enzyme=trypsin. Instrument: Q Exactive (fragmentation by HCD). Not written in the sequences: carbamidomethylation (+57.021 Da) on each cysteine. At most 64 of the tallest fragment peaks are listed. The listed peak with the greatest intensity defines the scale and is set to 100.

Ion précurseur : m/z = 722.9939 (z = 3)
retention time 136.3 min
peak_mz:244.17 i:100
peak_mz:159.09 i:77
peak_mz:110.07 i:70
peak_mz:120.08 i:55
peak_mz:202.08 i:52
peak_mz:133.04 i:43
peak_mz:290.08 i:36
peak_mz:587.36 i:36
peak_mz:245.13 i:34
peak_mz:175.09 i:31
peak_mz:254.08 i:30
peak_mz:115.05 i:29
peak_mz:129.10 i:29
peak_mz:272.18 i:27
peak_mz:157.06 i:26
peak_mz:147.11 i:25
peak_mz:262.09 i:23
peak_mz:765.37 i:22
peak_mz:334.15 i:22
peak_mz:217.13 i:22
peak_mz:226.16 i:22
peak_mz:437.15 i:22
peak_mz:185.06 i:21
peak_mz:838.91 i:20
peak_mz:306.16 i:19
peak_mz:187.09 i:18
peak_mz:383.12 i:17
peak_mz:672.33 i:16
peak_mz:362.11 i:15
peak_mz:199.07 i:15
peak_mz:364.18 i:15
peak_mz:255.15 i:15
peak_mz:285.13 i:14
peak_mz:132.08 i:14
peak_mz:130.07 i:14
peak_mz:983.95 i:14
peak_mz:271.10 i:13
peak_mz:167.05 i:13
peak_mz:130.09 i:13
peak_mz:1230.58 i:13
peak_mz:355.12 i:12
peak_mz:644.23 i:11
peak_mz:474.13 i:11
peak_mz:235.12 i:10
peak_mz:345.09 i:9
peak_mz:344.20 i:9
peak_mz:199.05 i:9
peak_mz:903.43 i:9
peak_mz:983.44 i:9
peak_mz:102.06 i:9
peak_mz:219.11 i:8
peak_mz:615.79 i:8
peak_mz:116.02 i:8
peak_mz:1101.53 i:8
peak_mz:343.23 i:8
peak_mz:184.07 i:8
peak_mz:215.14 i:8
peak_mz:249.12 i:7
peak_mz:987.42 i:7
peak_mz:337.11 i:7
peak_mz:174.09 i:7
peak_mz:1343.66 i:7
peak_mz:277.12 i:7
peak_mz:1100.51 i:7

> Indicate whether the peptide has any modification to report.
The answer is no.

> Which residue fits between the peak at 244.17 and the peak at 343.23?
A difference of 99.06 is observed; it matches valine (V), residue mass 99.07.

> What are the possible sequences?
SNCEFWIEDDFHPFVPK (0.99)

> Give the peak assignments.
102.06 = imm. E; 110.07 = imm. H; 120.08 = imm. F; 129.10 = y1-H2O; 130.09 = y1-NH3; 133.04 = imm. C(cam); 147.11 = y1; 159.09 = imm. W; 174.09 = a2; 184.07 = b2-H2O; 185.06 = b2-NH3; 202.08 = b2; 217.13 = int(PF-CO); 226.16 = y2-H2O; 235.12 = int(HP); 244.17 = y2; 245.13 = int(PF); 249.12 = int(EF-CO); 262.09 = int(CE-CO); 277.12 = int(EF); 285.13 = int(FH); 290.08 = int(CE); 306.16 = int(FW-CO); 334.15 = int(FW); 343.23 = y3; 344.20 = int(PFV); 345.09 = b3-NH3; 362.11 = b3; 437.15 = int(CEF); 474.13 = b4-NH3; 587.36 = y5; 615.79 = y10(2+); 672.33 = y11(2+); 765.37 = y12(2+); 838.91 = y13(2+); 903.43 = y14(2+); 983.44 = y15(2+); 983.95 = y15(2+) M+1; 1101.53 = y9; 1230.58 = y10; 1343.66 = y11

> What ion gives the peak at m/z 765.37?
mz=765.37; ion=y12(2+); description=the last 12 residues (WIEDDFHPFVPK), charge 2+

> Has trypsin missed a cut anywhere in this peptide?
Missed sites: 0.